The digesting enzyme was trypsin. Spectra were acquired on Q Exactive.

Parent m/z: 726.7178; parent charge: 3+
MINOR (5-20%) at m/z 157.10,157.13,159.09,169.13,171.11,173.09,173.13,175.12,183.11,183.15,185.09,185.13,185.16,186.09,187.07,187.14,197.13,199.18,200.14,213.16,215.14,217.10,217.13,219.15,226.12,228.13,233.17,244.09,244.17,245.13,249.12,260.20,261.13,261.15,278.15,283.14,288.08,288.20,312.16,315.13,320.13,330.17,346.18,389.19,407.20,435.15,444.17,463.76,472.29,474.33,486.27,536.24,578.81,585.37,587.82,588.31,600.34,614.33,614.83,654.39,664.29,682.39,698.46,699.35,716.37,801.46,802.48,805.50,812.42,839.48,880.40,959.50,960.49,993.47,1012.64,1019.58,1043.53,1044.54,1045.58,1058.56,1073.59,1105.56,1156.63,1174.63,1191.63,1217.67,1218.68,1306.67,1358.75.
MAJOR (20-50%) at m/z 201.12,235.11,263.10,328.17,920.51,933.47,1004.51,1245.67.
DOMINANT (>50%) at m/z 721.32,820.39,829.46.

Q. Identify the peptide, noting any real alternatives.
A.
1. ETVRPVFPFTAIVGQEEMK: very high

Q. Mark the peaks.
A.
157.10	internal-VG
157.13	internal-AI-CO
169.13	internal-PV-CO
173.09	internal-TA
173.13	internal-TV-CO
183.11	internal-TV-H2O
185.13	internal-AI
185.16	internal-IV-CO
186.09	internal-GQ
197.13	internal-PV
201.12	internal-TV
213.16	internal-IV
217.13	internal-FP-CO
245.13	internal-FP
249.12	internal-FT
261.13	y2-NH3
278.15	y2
312.16	b3-H2O
315.13	internal-GQE
328.17	internal-PFT-H2O
330.17	b3
346.18	internal-PFT
389.19	y3-H2O
407.20	y3
444.17	internal-GQEE
463.76	b8++
486.27	b4
536.24	y4
578.81	b10-H2O++
587.82	b10++
588.31	b10++ 13C
614.33	b11-H2O++
614.83	b11-H2O++ 13C
664.29	y5
682.39	b6
721.32	y6
801.46	a7
812.42	b7-NH3
820.39	y7
829.46	b7
933.47	y8
1004.51	y9
1045.58	a9
1073.59	b9
1105.56	y10
1156.63	b10-H2O
1174.63	b10
1217.67	a11
1245.67	b11
1358.75	b12

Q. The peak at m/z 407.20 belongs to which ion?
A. You are looking at y3 at m/z 407.20, which corresponds to the last 3 residues (EMK), charge 1+.